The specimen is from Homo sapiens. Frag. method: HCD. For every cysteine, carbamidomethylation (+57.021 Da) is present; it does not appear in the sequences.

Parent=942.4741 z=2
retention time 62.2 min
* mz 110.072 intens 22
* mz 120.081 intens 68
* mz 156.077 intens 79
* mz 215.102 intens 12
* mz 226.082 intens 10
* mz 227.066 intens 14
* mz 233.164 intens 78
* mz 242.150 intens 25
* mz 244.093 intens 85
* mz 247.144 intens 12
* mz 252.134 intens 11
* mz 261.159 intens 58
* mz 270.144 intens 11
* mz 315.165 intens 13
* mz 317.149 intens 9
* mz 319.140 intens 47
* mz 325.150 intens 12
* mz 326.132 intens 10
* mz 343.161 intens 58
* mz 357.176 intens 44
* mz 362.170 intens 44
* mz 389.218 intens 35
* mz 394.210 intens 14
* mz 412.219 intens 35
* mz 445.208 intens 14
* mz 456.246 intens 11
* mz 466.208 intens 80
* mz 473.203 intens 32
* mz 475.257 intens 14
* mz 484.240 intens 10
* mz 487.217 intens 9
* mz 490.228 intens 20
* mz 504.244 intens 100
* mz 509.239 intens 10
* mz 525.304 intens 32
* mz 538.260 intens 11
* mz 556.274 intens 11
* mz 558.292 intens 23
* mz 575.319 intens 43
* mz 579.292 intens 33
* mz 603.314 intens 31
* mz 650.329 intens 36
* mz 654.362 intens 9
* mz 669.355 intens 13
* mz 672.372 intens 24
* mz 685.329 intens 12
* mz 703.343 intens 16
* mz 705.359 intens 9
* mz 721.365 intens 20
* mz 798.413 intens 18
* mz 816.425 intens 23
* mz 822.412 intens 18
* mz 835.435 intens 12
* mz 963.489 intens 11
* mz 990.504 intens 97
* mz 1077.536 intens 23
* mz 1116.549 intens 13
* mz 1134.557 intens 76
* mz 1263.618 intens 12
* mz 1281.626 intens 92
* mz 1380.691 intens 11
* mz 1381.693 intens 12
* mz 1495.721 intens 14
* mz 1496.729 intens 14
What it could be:
1. FLQDVFGSPATAAIFYH: 99%
Elemental formula: C91H126N20O24; Calculated monoisotopic mass: 1882.9254 Da; Backbone bonds with an ion: 14 of 16; Protein match: NCK-interacting protein with SH3 domain (NCKIPSD, Q9NZQ3); Species: Homo sapiens; Precursor neutral mass: 1882.934 Da; Order taken from the database: F1-L2, P9-A10
Assignments: {"imm(H)": 110.072, "imm(F)": 120.081, "y1": 156.077, "int DV": 215.102, "a2": 233.164, "int LQ": 242.150, "int QD": 244.093, "int VF": 247.144, "int PAT-H2O": 252.134, "b2": 261.159, "int PAT": 270.144, "int ATAA": 315.165, "y2": 319.140, "int QDV": 343.161, "int LQD": 357.176, "int DVF": 362.170, "b3": 389.218, "int PATAA": 412.219, "int LQDV": 456.246, "y3": 466.208, "b4-NH3": 487.217, "int QDVF": 490.228, "b4": 504.244, "int PATAAI": 525.304, "a5": 575.319, "y4": 579.292, "b5": 603.314, "y5": 650.329, "y6": 721.365, "y7": 822.412, "y9": 990.504, "y10": 1077.536, "y11-H2O": 1116.549, "y11": 1134.557, "y12-H2O": 1263.618, "y12": 1281.626, "y13": 1380.691, "y13+i": 1381.693, "y14": 1495.721, "y14+i": 1496.729}